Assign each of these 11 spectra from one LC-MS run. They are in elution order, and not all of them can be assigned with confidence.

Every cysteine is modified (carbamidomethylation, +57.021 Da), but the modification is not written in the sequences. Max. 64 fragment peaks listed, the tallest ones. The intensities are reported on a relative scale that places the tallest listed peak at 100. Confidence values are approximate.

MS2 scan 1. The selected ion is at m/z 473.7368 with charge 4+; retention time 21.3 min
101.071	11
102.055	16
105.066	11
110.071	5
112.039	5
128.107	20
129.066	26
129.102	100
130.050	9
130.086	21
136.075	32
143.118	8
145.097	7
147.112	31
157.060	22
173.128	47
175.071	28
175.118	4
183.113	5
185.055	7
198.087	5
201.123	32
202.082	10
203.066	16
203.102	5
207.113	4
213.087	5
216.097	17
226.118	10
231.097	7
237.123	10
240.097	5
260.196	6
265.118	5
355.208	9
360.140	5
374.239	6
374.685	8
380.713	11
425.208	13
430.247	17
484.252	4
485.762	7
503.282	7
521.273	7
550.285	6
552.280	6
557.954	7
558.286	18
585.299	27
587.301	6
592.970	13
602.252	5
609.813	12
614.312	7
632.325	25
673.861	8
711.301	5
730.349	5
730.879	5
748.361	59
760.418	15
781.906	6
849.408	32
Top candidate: N[+0.9840]SQTNKTEEVKEENLK (0.70); alternatively NSQTN[+0.9840]KTEEVKEENLK (0.15); alternatively NSQ[+0.9840]TNKTEEVKEENLK (0.15)
Positional isomers that this scan does not fully resolve.
Explained peaks for the first candidate: y1 at 147.11 | y2 at 260.20 | y3 at 374.24 | y4 at 503.28 | y5 at 632.33 | y6 at 760.42 | y6++ at 380.71 | y7++ at 430.25 | y10++ at 609.81 | y11++ at 673.86 | y12++ at 730.88 | y13+++ at 521.27 | y15+++ at 592.97 | b2 at 203.07 | y1-H2O at 129.10 | y1-NH3 at 130.09 | y5-H2O at 614.31 | y8-H2O++ at 485.76 | y9-H2O++ at 550.29 | b2-H2O at 185.06 | a2 at 175.07 | TEE internal at 360.14 | immonium Q at 101.07 | immonium E at 102.06

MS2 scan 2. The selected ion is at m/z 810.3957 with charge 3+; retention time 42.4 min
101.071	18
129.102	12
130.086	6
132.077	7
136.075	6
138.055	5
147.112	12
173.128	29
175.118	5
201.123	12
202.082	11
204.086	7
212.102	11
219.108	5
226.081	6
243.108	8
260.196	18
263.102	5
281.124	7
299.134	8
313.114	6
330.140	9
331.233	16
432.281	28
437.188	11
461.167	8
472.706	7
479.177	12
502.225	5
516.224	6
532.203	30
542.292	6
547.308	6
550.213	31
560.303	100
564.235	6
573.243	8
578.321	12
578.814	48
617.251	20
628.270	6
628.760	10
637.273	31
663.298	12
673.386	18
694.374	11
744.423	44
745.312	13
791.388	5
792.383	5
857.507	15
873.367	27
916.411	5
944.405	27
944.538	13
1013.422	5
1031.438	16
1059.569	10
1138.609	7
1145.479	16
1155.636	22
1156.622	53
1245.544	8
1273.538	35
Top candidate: SREEDQQASNQPNSIALPGTSAK selected as M+1 (0.75); alternatively SREEDQQASNQPN[+0.9840]SIALPGTSAK (0.15)
Deamidation and a 13C precursor both add about 1 Da.
Explained peaks for the first candidate: y1 at 147.11 | y6 at 560.30 | y7 at 673.39 | y8 at 744.42 | y9 at 857.51 | y10 at 944.54 | y12 at 1155.64 | y12++ at 578.32 | b4 at 502.23 | b5 at 617.25 | b6 at 745.31 | b7 at 873.37 | b7++ at 437.19 | b8 at 944.41 | b8++ at 472.71 | b9 at 1031.44 | b9++ at 516.22 | b10 at 1145.48 | b10++ at 573.24 | b11 at 1273.54 | b11++ at 637.27 | y1-H2O at 129.10 | y1-NH3 at 130.09 | y2-NH3 at 201.12 | y6-H2O at 542.29 | y12-NH3 at 1138.61 | b9-H2O at 1013.42 | b10-H2O++ at 564.24 | b11-H2O++ at 628.27 | b11-NH3++ at 628.76 | a8 at 916.41 | a11 at 1245.54 | SN internal at 202.08 | PN internal at 212.10 | NQ internal at 243.11 | PNS-H2O internal at 281.12 | PNS internal at 299.13 | SNQ internal at 330.14 | immonium Q at 101.07

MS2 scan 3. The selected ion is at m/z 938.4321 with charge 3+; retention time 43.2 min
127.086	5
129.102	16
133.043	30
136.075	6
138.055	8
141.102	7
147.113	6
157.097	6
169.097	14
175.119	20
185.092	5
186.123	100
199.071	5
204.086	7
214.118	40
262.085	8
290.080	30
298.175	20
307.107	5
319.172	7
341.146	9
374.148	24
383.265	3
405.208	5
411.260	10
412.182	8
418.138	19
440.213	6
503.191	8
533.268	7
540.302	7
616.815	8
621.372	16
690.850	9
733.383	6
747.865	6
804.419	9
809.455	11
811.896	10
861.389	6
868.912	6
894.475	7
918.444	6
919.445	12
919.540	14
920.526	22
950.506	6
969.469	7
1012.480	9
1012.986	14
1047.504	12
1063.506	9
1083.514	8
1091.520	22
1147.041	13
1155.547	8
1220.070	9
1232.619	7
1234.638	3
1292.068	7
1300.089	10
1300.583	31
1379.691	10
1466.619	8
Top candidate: NVCEQGTSTVDQNFGKQDATVQTER selected as M+1 (0.90)
Explained peaks: y1 at 175.12 | y3 at 405.21 | y4 at 533.27 | y6 at 733.38 | y7 at 804.42 | y8 at 919.45 | y9 at 1047.50 | y11 at 1232.62 | y11++ at 616.82 | y12 at 1379.69 | y15++ at 868.91 | y16++ at 918.44 | y18++ at 1012.48 | y20++ at 1091.52 | y21++ at 1155.55 | y22++ at 1220.07 | y23++ at 1300.09 | b2 at 214.12 | b3 at 374.15 | b4 at 503.19 | y21-NH3++ at 1147.04 | a2 at 186.12 | CE-CO internal at 262.09 | CE internal at 290.08 | CEQ internal at 418.14 | immonium C(cam) at 133.04 | y18++ 13C at 1012.99 | y23++ 13C at 1300.58

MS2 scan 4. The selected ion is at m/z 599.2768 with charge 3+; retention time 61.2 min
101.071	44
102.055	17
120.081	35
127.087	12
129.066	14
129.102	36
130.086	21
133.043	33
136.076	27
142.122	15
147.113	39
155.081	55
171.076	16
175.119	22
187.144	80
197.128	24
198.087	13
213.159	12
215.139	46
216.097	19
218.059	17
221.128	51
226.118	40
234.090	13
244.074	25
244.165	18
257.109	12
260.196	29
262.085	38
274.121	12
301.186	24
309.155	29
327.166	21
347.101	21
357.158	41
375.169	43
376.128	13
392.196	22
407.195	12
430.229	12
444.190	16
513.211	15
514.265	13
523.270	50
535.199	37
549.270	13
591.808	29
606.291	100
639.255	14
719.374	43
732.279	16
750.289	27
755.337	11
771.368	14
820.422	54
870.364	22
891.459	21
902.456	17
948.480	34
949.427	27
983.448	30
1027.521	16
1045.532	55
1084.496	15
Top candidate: CTLCSQPGATIGCEIK selected as M+1 (0.90)
Explained peaks: y1 at 147.11 | y2 at 260.20 | y4 at 549.27 | y5 at 606.29 | y6 at 719.37 | y7 at 820.42 | y8 at 891.46 | y9 at 948.48 | y10 at 1045.53 | y10++ at 523.27 | b2 at 262.09 | b3 at 375.17 | b4 at 535.20 | b6 at 750.29 | y1-H2O at 129.10 | y1-NH3 at 130.09 | y10-H2O at 1027.52 | y10-H2O++ at 514.27 | b2-H2O at 244.07 | b3-H2O at 357.16 | b6-H2O at 732.28 | a1 at 133.04 | a2 at 234.09 | PG-CO internal at 127.09 | GA internal at 129.07 | PG internal at 155.08 | TL-CO internal at 187.14 | TL-H2O internal at 197.13 | SQ-H2O internal at 198.09 | TL internal at 215.14 | SQ internal at 216.10 | GC internal at 218.06 | QP internal at 226.12 | LC internal at 274.12 | PGAT internal at 327.17 | GCE internal at 347.10 | CSQ internal at 376.13 | immonium Q at 101.07 | immonium E at 102.06

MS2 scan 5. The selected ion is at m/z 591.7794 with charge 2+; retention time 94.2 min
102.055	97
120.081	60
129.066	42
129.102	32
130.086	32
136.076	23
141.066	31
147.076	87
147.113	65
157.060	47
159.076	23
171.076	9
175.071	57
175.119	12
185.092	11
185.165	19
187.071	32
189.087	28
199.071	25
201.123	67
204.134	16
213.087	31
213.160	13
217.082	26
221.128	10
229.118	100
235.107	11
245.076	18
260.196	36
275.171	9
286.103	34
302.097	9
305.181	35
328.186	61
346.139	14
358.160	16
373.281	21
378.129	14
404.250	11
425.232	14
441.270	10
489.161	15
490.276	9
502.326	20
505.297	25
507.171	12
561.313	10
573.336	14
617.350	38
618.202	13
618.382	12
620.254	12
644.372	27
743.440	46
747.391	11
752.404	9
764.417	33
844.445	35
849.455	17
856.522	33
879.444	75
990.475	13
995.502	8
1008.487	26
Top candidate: SSEN[+0.9840]FDELLK (0.99)
Explained peaks: y1 at 147.11 | y2 at 260.20 | y3 at 373.28 | y4 at 502.33 | y5 at 617.35 | y6 at 764.42 | y7 at 879.44 | y8 at 1008.49 | b2 at 175.07 | y1-H2O at 129.10 | y1-NH3 at 130.09 | y6-NH3 at 747.39 | y8-H2O at 990.48 | b2-H2O at 157.06 | b3-H2O at 286.10 | a2 at 147.08 | DEL internal at 358.16 | N[+0.9840]FD internal at 378.13 | EN[+0.9840]FD internal at 507.17 | immonium E at 102.06 | immonium F at 120.08

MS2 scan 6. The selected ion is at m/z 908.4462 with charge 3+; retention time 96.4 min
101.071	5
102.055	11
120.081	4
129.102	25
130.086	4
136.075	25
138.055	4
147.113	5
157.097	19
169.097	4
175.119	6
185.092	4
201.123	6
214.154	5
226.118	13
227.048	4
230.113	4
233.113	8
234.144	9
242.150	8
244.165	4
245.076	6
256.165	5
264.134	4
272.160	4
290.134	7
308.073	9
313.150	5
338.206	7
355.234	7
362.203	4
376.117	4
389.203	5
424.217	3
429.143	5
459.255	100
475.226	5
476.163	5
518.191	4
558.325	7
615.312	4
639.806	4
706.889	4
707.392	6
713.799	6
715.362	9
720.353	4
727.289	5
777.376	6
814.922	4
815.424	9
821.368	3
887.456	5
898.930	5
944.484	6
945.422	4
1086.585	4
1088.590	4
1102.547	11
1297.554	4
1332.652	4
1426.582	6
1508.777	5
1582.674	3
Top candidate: QLLSDYGPPSLGYTQ[+0.9840]GTGNSQVPQSK (0.60); alternatively QLLSDYGPPSLGYTQGTGNSQVPQSK selected as M+1 (0.40)
Deamidation and a 13C precursor both add about 1 Da.
Explained peaks for the first candidate: y1 at 147.11 | y2 at 234.14 | y3 at 362.20 | y4 at 459.26 | y5 at 558.33 | y8 at 887.46 | y9 at 944.48 | y11 at 1102.55 | b2 at 242.15 | b3 at 355.23 | b6 at 720.35 | b7 at 777.38 | y1-H2O at 129.10 | y1-NH3 at 130.09 | b3-NH3 at 338.21 | a1 at 101.07 | a2 at 214.15 | PS-CO internal at 157.10 | PS internal at 185.09 | LS internal at 201.12 | PQ internal at 226.12 | PQS internal at 313.15 | PPSLGY internal at 615.31 | immonium Y at 136.08

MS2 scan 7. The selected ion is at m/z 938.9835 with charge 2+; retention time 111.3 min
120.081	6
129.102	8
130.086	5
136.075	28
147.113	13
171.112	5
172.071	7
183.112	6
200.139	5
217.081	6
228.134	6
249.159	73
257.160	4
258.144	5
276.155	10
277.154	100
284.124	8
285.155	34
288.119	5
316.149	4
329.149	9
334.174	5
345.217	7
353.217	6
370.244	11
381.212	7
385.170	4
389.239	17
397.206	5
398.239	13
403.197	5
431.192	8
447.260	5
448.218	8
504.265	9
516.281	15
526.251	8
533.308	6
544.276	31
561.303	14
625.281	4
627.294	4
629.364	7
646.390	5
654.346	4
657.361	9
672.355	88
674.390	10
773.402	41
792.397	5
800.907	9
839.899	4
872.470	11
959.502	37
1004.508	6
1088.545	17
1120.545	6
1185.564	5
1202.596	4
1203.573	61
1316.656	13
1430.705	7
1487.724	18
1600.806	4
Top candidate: LYIGNLN[+0.9840]ESVTPADLEK (0.99)
Explained peaks: y1 at 147.11 | y2 at 276.16 | y3 at 389.24 | y4 at 504.27 | y6 at 672.36 | y7 at 773.40 | y8 at 872.47 | y9 at 959.50 | y10 at 1088.55 | y11 at 1203.57 | y12 at 1316.66 | y13 at 1430.71 | y14 at 1487.72 | y15 at 1600.81 | y15++ at 800.91 | b2 at 277.15 | b4 at 447.26 | b5 at 561.30 | b6 at 674.39 | y1-H2O at 129.10 | y1-NH3 at 130.09 | y2-H2O at 258.14 | y6-H2O at 654.35 | y11-H2O at 1185.56 | y15-NH3++ at 792.40 | b5-NH3 at 544.28 | b6-NH3 at 657.36 | a2 at 249.16 | a5 at 533.31 | a6 at 646.39 | IG internal at 171.11 | GN internal at 172.07 | NL-CO internal at 200.14 | ES internal at 217.08 | NL internal at 228.13 | PAD internal at 284.12 | IGN internal at 285.16 | ESV internal at 316.15 | YIG internal at 334.17 | TPAD internal at 385.17 | PADL internal at 397.21 | IGNL internal at 398.24 | YIGN internal at 448.22 | PADLE internal at 526.25 | immonium Y at 136.08

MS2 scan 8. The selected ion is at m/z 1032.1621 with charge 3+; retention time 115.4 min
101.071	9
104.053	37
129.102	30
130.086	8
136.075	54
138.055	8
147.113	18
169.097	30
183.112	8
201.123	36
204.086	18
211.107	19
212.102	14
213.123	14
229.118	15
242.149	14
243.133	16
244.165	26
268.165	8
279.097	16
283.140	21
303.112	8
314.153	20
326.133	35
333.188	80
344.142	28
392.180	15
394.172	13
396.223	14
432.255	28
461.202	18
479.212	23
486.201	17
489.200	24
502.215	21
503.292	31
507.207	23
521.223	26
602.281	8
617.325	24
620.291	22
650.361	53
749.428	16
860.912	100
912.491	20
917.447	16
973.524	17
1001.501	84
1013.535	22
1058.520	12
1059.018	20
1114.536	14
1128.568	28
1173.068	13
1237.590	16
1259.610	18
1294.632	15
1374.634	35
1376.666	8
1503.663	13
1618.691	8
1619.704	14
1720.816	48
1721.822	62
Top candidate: EVDYLETQNPALPCVEFDEKVTGGPGTK selected as M+1 (0.90)
Explained peaks: y1 at 147.11 | y7 at 617.33 | y10 at 973.52 | y16 at 1720.82 | y16++ at 860.91 | y17++ at 917.45 | y19++ at 1001.50 | y20++ at 1058.52 | y22++ at 1173.07 | y23++ at 1237.59 | b2 at 229.12 | b3 at 344.14 | b4 at 507.21 | b5 at 620.29 | y1-H2O at 129.10 | y1-NH3 at 130.09 | b2-H2O at 211.11 | b3-H2O at 326.13 | b4-H2O at 489.20 | b5-H2O at 602.28 | a2 at 201.12 | a4 at 479.21 | PA internal at 169.10 | NP internal at 212.10 | LE internal at 243.13 | DY internal at 279.10 | NPA internal at 283.14 | DYL internal at 392.18 | NPAL internal at 396.22 | PCVE internal at 486.20 | DYLE internal at 521.22 | immonium Q at 101.07 | immonium Y at 136.08 | y20++ 13C at 1059.02 | y16 13C at 1721.82

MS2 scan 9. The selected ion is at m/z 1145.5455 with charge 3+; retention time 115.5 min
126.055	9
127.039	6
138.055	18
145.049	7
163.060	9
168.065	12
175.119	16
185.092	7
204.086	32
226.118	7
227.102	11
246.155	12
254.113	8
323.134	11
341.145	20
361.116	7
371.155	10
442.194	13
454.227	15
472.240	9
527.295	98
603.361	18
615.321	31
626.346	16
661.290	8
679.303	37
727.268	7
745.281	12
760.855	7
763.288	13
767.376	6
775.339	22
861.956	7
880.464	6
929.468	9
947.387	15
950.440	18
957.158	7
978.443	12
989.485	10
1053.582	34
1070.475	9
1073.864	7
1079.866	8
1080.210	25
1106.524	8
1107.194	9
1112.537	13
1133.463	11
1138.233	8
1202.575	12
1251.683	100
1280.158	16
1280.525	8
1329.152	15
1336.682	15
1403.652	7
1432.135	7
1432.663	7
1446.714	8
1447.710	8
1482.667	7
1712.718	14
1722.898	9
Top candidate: SMSGPESSPPIGGPCEAAPSSSLPTPPQQPFIAR (0.60); alternatively another sequence or form (0.40)
Explained peaks: y1 at 175.12 | y2 at 246.16 | y5 at 603.36 | y9 at 1053.58 | y9++ at 527.30 | y11 at 1251.68 | y11++ at 626.35 | y16 at 1722.90 | y16++ at 861.96 | y26++ at 1336.68 | b8 at 763.29 | b11 at 1070.48 | b18 at 1712.72 | b8-H2O at 745.28 | CEA internal at 361.12 | SGPE internal at 371.16 | PSSSL internal at 472.24

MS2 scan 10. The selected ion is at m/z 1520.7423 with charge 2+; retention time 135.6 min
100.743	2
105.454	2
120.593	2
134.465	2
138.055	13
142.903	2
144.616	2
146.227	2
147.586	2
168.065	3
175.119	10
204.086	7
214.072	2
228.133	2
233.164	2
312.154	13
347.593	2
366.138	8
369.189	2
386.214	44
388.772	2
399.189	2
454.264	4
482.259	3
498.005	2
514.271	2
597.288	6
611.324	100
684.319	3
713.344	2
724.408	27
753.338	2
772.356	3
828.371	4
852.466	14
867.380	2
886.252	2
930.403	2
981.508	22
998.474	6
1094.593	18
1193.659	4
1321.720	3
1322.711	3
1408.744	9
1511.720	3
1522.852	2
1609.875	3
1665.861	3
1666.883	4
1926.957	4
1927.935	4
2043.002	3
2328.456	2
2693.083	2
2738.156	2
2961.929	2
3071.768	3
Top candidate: VADPVDSSNLDTCGSISQVIEQLPQPNR selected as M+1 (0.90)
Explained peaks: y1 at 175.12 | y3 at 386.21 | y4 at 514.27 | y5 at 611.32 | y6 at 724.41 | y7 at 852.47 | y8 at 981.51 | y9 at 1094.59 | y10 at 1193.66 | y11 at 1321.72 | y12 at 1408.74 | y17 at 1926.96 | b5 at 482.26 | b6 at 597.29 | b7 at 684.32 | b10 at 998.47 | y3-NH3 at 369.19 | b8-H2O at 753.34 | b9-H2O at 867.38 | a5 at 454.26 | precursor-NH3++ at 1511.72 | NL internal at 228.13 | DPV internal at 312.15 | PVDS internal at 399.19

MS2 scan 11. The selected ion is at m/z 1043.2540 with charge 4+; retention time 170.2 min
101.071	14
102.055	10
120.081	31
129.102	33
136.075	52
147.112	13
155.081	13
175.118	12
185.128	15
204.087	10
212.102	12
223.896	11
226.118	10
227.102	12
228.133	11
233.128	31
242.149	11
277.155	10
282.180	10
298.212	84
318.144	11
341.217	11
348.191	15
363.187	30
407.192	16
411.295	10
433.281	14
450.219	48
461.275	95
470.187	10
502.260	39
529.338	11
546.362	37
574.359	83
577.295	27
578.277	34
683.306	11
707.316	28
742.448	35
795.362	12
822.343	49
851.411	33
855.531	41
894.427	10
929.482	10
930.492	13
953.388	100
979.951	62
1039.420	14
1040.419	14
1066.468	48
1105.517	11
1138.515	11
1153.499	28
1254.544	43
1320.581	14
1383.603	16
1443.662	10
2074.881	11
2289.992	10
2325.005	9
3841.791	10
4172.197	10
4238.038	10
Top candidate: ALLYLPIAPEVEDPEENPYGPPPDAVQTSLMDEGASSEK selected as M+1 (0.90)
Explained peaks: y1 at 147.11 | y3 at 363.19 | y4 at 450.22 | y6 at 578.28 | y7 at 707.32 | y8 at 822.34 | y9 at 953.39 | y10 at 1066.47 | y11 at 1153.50 | y12 at 1254.54 | y19++ at 979.95 | y22++ at 1138.52 | b2 at 185.13 | b3 at 298.21 | b4 at 461.28 | b5 at 574.36 | b8 at 855.53 | y1-H2O at 129.10 | a4 at 433.28 | a5 at 546.36 | GP internal at 155.08 | NP internal at 212.10 | PE internal at 227.10 | VQ internal at 228.13 | LY internal at 277.16 | PIA internal at 282.18 | PYG internal at 318.14 | PPPD internal at 407.19 | PEEN internal at 470.19 | PPPDAV internal at 577.30 | immonium Q at 101.07 | immonium E at 102.06 | immonium Y at 136.08

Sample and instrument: Species: Homo sapiens. Sample conditions: method: strong cation exchange fractionation; extract: strong cation exchange peptide fraction; fraction: SCX fraction 3. enzyme=trypsin. Fragment ions were generated by HCD.